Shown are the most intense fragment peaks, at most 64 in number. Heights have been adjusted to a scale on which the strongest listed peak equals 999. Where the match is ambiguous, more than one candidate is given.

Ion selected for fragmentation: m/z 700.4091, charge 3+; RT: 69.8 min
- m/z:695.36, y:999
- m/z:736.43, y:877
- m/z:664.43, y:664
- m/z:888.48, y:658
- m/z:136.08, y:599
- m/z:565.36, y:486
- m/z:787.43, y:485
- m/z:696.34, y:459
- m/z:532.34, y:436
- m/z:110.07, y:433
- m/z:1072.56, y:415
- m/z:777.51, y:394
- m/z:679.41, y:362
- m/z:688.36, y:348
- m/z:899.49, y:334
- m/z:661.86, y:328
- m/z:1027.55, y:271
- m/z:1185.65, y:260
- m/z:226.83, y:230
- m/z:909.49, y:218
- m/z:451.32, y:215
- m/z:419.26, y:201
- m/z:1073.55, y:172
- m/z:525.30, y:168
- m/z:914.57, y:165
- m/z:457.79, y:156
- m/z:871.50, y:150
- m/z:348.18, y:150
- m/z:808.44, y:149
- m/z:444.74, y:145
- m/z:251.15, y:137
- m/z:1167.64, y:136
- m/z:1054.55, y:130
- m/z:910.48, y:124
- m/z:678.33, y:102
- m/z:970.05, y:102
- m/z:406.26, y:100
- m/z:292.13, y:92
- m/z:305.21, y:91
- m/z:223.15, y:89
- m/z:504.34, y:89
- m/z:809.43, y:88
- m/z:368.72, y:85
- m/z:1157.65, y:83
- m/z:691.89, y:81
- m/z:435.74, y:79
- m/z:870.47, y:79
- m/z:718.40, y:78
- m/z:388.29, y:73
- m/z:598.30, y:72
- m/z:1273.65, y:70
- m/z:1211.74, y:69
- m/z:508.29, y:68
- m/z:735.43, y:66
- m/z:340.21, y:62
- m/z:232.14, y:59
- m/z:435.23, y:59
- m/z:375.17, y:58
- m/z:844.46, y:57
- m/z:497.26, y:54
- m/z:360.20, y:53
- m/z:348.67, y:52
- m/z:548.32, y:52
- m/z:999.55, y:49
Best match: (tmtpro)-GYYVTPSIHLVNK(tmtpro), secure, 99%
PTMs: a TMTpro tag on the N-terminus and a TMTpro tag on K13; Theoretical neutral mass: 2098.2072 Da; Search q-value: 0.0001; From protein: Succinylglutamic semialdehyde dehydrogenase (astD, Q6MRF6); Location: 368-380; Species: Bdellovibrio bacteriovorus; Observed mass: 2098.205 Da; Order not shown by the fragments: G1-Y2, P6-S7
Explained peaks: y1 at 451.32, y2 at 565.36, y3 at 664.43, y4 at 777.51, y5 at 914.57, y5 2+ at 457.79, y8 at 1211.74, b2 at 525.30, b3 at 688.36, b4 at 787.43, b5 at 888.48, b7 at 1072.56, b8 at 1185.65, b9 2+ at 661.86, b10 2+ at 718.40, b5-H2O at 870.47, b7-H2O at 1054.55, b8-H2O at 1167.64, a8 at 1157.65, int(IH-CO) at 223.15, int(IH) at 251.15, int(PSIH) at 435.23, int(PSIHL) at 548.32, immonium H at 110.07, immonium Y at 136.08, whole tag at 305.21
Another precursor seems to contribute: (tmtpro)-NIFGYQYTIPTHQGR, charge 3, m/z 700.37; its peaks: y2 at 232.14, y3 at 360.20, y4 at 497.26, b2 at 532.34, y5 at 598.30, b3 at 679.41, y6 at 695.36, b4 at 736.43, y7 at 808.44, b5 at 899.49, y8 at 909.49, b6 at 1027.55

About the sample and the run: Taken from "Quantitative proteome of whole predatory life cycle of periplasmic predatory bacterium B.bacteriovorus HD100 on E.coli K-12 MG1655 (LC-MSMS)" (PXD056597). Biological source: Bdellovibrio bacteriovorus HD100. Sample details: strain: HD100 and K-12 MG1655; material: cell pellet; genotype: wild type; medium: Ca/HEPES buffer. Cleavage enzyme: trypsin. Data were collected on Orbitrap Fusion Lumos.